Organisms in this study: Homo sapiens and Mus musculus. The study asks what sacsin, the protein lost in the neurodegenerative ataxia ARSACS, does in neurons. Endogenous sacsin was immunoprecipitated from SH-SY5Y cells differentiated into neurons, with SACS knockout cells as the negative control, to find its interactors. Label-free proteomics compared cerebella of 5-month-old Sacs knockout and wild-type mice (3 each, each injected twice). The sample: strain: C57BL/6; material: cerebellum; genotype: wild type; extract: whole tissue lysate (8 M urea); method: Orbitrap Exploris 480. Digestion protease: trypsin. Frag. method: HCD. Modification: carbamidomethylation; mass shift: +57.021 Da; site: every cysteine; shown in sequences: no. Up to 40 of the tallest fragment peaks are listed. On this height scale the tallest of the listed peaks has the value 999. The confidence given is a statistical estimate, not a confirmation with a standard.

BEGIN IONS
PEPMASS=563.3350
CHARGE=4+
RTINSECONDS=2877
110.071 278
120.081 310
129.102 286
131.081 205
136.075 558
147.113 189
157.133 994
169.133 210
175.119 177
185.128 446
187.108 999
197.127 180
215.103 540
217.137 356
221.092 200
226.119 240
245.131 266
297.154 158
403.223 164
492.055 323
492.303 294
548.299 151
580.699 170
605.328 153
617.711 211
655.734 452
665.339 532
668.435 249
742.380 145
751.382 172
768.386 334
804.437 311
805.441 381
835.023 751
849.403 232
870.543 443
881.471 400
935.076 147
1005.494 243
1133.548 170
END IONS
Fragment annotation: 110.07 = H immonium, 120.08 = F immonium, 175.12 = y1, 187.11 = a2, 215.10 = b2, 297.15 = APQ internal, 492.06 = y17 4+, 492.30 = y17 4+ isotope, 580.70 = y15 3+, 655.73 = y17 3+, 668.44 = y11 2+, 835.02 = y14 2+, 870.54 = y15 2+
Possible sequences:
1. DVAPQAPVHFLVIPRKPIPR: 90%
Modifications: none
Molecular formula: C106H172N30O24
Calculated monoisotopic mass: 2249.3161 Da
Matched intensity: 40%
Cleavages seen: 6 of 19
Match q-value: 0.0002
Taxon: Mus musculus
Measured neutral mass: 2249.311 Da
Order taken from the database: D1-V2, P4-Q5, P7-H9, F10-P19